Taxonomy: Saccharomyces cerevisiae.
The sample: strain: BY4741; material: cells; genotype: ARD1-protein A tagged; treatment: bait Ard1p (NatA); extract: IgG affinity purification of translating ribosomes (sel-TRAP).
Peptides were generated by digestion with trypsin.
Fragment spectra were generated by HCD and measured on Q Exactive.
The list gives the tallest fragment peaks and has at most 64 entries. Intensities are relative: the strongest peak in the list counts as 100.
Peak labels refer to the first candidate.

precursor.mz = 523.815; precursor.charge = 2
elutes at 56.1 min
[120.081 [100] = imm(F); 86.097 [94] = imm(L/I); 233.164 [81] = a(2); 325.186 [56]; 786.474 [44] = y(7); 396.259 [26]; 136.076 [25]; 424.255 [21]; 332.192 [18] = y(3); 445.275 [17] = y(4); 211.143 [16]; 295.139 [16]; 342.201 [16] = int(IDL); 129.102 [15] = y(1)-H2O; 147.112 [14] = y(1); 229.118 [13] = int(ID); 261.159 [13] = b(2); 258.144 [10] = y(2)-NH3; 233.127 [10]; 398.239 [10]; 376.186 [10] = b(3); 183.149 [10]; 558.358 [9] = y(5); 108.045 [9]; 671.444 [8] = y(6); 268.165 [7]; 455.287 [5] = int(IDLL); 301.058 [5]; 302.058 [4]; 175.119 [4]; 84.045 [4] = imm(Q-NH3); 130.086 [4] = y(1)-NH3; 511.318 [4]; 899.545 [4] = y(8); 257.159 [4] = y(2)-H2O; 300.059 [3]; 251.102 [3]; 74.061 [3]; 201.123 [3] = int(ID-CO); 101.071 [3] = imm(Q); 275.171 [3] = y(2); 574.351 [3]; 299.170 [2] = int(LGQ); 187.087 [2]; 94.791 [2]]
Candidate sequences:
- FIDLLLGQK (99%)
Modifications: none | Calculated mass: 1045.6172 Da | Matched intensity: 67%